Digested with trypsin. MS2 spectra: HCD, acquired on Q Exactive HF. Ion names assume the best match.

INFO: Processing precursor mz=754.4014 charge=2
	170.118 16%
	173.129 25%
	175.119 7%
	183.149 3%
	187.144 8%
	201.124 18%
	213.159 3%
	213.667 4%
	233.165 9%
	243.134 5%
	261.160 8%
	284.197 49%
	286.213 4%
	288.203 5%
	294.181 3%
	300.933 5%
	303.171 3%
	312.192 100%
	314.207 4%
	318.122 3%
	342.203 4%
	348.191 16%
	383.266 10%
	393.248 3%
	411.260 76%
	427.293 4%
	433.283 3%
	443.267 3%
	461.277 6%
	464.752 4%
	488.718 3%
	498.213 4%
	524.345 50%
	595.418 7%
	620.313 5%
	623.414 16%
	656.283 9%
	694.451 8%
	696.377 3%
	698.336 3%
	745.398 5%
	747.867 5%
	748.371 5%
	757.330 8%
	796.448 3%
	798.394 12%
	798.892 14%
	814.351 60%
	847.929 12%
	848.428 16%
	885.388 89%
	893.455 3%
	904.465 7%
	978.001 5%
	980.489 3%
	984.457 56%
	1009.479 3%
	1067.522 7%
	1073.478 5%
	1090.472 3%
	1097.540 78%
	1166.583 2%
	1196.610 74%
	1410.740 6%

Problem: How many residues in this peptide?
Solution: It has 13 residues.

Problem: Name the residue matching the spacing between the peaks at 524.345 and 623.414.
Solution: Peak-to-peak difference 99.069; matches valine (V), residue mass 99.068.

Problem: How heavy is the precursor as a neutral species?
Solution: It comes to 1506.788 Da, via (m/z − 1.00728) × 2.

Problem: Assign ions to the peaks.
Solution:
175.119 → y(1)+ +R
498.213 → y(3)+ +YC(cam)
656.283 → y(5)+ +SA
757.330 → y(6)+ +T
814.351 → y(7)+ +G
885.388 → y(8)+ +A
984.457 → y(9)+ +V
1097.540 → y(10)+ +L
1196.610 → y(11)+ +V
1410.740 → y(12)+ +K(hib)
312.192 → b(2)+ +PK(hib)
411.260 → b(3)+ +V
524.345 → b(4)+ +L
623.414 → b(5)+ +V
694.451 → b(6)+ +A
318.122 → y(2)-NH3+
294.181 → b(2)-H2O+
393.248 → b(3)-H2O+
461.277 → b(9)-H2O++
284.197 → a(2)+
383.266 → a(3)+
595.418 → a(5)+
745.398 → p-H2O++
213.159 → int VL
286.213 → int K(hib)V-CO
314.207 → int K(hib)V
427.293 → int K(hib)VL

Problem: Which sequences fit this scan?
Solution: PK(hib)VLVAGTSAYC(cam)R (probable)

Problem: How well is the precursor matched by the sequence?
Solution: Calculation gives m/z 754.4005, hence an error of +1.2 ppm.

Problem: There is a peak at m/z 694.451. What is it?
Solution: m/z 694.451 = b(6)+; the first 6 residues (PKVLVA), charge 1+.